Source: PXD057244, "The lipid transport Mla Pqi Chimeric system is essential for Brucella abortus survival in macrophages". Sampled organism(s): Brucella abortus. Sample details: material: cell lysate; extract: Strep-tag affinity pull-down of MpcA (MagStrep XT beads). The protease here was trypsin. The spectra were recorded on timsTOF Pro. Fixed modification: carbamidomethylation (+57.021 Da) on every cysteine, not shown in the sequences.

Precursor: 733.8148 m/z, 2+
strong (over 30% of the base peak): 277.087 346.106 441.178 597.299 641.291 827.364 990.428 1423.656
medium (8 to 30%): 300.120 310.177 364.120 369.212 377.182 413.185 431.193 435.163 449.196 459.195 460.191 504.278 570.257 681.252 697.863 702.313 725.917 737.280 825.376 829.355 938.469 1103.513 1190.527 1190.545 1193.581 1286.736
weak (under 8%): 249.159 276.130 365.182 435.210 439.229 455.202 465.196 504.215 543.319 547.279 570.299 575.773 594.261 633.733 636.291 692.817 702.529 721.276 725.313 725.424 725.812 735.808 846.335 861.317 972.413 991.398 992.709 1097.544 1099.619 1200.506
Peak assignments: 277.087 [b2+]; 300.120 [b3-CH4SO+]; 310.177 [y2+]; 346.106 [b3-H2O+]; 364.120 [b3+]; 459.195 [b4-H2O+]; 570.257 [y4+]; 737.280 [b6-H2O+]; 827.364 [y7+]; 972.413 [y8-H2O+]; 990.428 [y8+]; 1103.513 [y9+]; 1190.545 [y10+]
Sequence: EM[Oxidation]SIYDAAMEYK
How sure: 0.99
Modifications: oxidation on M2
Chemical formula: C63H95N13O23S2
Explained intensity: 36%
Cleavages seen: 6 of 11
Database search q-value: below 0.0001
Precursor neutral mass: 1465.615 Da
Stretches of unproven order: E1-M2, D6-A8, M9-E10, Y11-K12